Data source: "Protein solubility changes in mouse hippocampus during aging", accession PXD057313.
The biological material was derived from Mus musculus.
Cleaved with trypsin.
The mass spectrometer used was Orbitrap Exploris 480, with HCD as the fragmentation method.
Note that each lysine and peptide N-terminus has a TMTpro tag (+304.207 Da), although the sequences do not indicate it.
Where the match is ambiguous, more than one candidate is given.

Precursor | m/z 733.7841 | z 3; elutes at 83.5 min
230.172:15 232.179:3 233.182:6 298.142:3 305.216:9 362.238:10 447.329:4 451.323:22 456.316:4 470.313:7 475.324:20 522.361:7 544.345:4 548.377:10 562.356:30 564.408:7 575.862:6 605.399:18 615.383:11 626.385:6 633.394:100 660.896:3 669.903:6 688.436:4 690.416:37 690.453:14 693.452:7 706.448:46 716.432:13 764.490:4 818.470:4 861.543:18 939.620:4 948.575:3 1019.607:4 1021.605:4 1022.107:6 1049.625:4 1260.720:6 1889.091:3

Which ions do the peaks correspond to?
y1: 451.323
y2: 564.408
y3: 693.452
y4: 764.490
y5: 861.543
y6: 948.575
y7: 1049.625
y9: 1260.720
b3: 939.620
b3(2+): 470.313
b5(2+): 575.862
b6(2+): 626.385
b7(2+): 669.903
b10(2+): 818.470
b7-H2O(2+): 660.896
PAE internal: 298.142
tag ion: 305.216

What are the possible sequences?
TKTPNTSPAELK (99%)

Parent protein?
Vitamin D-binding protein (Gc, P21614), residues 428 to 439.

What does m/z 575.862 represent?
That peak, m/z 575.862, is b5(2+): the first 5 residues (TKTPN), charge 2+.

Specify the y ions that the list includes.
y1, y2, y3, y4, y5, y6, y7 and y9.

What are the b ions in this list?
b3, b5, b6, b7 and b10.